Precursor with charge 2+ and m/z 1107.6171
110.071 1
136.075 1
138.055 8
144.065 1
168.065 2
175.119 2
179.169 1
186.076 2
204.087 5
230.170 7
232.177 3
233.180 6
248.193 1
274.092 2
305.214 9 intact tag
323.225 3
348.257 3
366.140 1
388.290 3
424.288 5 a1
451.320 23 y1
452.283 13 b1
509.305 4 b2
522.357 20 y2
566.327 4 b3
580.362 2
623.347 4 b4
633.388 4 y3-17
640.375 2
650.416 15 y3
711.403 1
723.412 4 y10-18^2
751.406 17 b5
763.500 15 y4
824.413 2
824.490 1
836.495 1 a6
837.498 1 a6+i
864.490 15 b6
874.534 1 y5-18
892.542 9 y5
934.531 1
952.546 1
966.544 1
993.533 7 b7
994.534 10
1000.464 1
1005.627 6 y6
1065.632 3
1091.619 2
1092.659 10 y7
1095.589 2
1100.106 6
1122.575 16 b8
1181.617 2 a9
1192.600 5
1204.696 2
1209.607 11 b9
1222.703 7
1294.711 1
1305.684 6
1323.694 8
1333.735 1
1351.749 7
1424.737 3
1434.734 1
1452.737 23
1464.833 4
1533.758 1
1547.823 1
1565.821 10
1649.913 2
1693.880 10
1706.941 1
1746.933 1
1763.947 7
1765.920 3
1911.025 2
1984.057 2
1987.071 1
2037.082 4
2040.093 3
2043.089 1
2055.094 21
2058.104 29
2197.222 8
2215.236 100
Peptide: (+304.21)-FGGGQLEESLELQAK(+304.21) (99%)
Modified residues: a TMTpro tag on the N-terminus and a TMTpro tag on K15
Theoretical neutral mass: 2213.2189 Da
Error: +0.3 ppm
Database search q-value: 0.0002
Protein match: Methionine--tRNA ligase, cytoplasmic (Mars1, A0A8I5ZKR4)
Protein positions: 819-833
Taxon: Rattus norvegicus
Measured neutral mass: 2213.220 Da

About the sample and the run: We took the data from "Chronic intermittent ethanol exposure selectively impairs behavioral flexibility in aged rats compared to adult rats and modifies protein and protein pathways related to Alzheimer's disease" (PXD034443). Species: Rattus norvegicus. The sample was digested using trypsin. Data acquired on Q Exactive HF.